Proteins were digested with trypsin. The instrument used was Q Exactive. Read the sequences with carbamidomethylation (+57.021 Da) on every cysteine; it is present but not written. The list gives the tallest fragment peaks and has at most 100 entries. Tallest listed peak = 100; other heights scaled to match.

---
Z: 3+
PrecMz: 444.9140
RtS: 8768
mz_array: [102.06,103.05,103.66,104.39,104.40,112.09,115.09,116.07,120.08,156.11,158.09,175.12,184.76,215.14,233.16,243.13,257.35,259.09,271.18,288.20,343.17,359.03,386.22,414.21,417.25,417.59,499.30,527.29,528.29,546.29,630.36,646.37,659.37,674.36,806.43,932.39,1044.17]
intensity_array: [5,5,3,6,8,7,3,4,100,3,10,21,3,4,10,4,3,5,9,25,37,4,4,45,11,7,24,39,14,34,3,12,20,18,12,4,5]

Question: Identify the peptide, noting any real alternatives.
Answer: RADAIFIEELR
Estimated confidence: very strong, 99%

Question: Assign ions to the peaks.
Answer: 102.06 (imm(E)), 112.09 (imm(R-NH3)), 120.08 (imm(F)), 158.09 (y1-NH3), 175.12 (y1), 215.14 (internal IE-CO), 243.13 (internal IE), 259.09 (internal EE), 271.18 (y2-NH3), 288.20 (y2), 343.17 (b3), 386.22 (a4), 414.21 (b4), 417.25 (y3), 499.30 (a5), 527.29 (b5), 546.29 (y4), 646.37 (a6), 659.37 (y5), 674.36 (b6), 806.43 (y6)